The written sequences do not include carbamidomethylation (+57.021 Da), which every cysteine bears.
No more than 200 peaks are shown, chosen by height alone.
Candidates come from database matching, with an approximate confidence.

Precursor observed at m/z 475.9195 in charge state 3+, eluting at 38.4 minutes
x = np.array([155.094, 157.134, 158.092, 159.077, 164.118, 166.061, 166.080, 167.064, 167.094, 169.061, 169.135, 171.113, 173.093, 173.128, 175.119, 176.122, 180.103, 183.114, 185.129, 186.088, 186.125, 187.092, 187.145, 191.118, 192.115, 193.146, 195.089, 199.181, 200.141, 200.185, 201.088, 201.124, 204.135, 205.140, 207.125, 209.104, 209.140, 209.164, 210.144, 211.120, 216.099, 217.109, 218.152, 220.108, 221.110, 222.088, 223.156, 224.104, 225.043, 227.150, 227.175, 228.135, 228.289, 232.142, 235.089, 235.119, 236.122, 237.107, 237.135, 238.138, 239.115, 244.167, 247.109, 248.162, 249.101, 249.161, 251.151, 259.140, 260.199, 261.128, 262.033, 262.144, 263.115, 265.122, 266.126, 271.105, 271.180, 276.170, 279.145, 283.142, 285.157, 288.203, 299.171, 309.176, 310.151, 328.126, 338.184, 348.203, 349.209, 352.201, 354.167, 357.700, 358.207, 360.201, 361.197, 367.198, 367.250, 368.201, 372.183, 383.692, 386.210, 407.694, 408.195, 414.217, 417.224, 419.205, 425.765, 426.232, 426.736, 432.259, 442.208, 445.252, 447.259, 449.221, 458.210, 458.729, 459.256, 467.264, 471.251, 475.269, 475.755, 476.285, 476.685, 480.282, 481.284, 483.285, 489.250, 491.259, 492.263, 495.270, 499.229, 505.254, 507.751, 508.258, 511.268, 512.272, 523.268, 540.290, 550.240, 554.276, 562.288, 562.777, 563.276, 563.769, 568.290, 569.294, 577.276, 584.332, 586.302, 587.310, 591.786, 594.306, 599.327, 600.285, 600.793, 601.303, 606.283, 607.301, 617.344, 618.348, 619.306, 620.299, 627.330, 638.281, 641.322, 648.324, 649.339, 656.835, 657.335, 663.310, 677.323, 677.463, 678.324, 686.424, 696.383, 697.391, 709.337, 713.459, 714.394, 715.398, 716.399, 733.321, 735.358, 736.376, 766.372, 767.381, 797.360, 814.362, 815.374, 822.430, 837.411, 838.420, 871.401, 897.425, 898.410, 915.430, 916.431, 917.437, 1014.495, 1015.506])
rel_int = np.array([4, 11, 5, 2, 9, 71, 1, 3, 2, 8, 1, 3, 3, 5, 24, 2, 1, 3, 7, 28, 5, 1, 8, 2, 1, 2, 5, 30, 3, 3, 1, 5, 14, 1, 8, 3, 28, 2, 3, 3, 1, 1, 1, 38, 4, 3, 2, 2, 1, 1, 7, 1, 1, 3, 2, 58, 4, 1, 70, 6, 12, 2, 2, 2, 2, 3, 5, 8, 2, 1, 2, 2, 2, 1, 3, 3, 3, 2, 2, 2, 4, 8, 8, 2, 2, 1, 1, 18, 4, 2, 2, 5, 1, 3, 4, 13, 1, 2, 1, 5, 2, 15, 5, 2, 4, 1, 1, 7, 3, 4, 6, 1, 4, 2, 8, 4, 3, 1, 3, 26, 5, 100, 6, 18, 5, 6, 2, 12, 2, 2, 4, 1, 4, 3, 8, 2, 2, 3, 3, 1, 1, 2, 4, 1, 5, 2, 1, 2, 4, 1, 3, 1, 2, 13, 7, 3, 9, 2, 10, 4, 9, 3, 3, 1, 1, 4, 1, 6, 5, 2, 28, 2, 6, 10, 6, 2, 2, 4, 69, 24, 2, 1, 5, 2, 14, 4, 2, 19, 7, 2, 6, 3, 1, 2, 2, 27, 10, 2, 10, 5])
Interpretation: ILGQVTHADNTTR
Confidence: very strong
Other possibilities: none
Chemical formula: C59H100N20O21
Cleavages seen: 10 of 12
Protein: Uncharacterized protein (A0A8R2QZV4)
Observed mass: 1424.737 Da
Order not fixed by the main ion series: G3-Q4, N10-T11
What each peak is: 158.092: y1-NH3, 175.119: y1, 176.122: y1 13C, 180.103: y3-H2O²⁺, 199.181: a2, 200.185: a2 13C, 209.164: b2-H2O, 227.175: b2, 259.140: y2-NH3, 276.170: y2, 285.157: int. GQV, 299.171: int. LGQ, 310.151: int. THA, 338.184: int. VTH, 407.694: y7²⁺, 408.195: y7²⁺ 13C, 491.259: y4, 492.263: y4 13C, 507.751: y9²⁺, 508.258: y9²⁺ 13C, 562.777: y10-H2O²⁺, 591.786: y11-NH3²⁺, 600.285: y11²⁺, 606.283: y5, 648.324: y12-NH3²⁺, 656.835: y12²⁺, 657.335: y12²⁺ 13C, 677.323: y6, 678.324: y6 13C, 797.360: y7-NH3, 897.425: y8-H2O, 898.410: y8-NH3, 915.430: y8, 916.431: y8 13C, 917.437: y8 13C2, 1014.495: y9, 1015.506: y9 13C
Likely interfering peptide: LAFGDGKDK (2+), giving 185.129: b2, 447.259: y4, 619.306: y6, 766.372: y7, 837.411: y8

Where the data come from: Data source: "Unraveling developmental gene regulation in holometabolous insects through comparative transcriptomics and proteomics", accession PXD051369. Species sampled: Bombyx mori. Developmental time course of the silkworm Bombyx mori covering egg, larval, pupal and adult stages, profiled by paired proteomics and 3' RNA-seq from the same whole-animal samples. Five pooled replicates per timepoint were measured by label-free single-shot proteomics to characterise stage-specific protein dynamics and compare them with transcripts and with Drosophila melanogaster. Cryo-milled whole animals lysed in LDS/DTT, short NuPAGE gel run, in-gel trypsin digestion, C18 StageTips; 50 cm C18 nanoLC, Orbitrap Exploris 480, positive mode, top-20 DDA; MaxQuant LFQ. Experimental condition: material: whole animal; time: egg, freshly laid (white); stage: egg. The protease used was trypsin. Mass spectrometer: Orbitrap Exploris 480. Fragmentation method: HCD.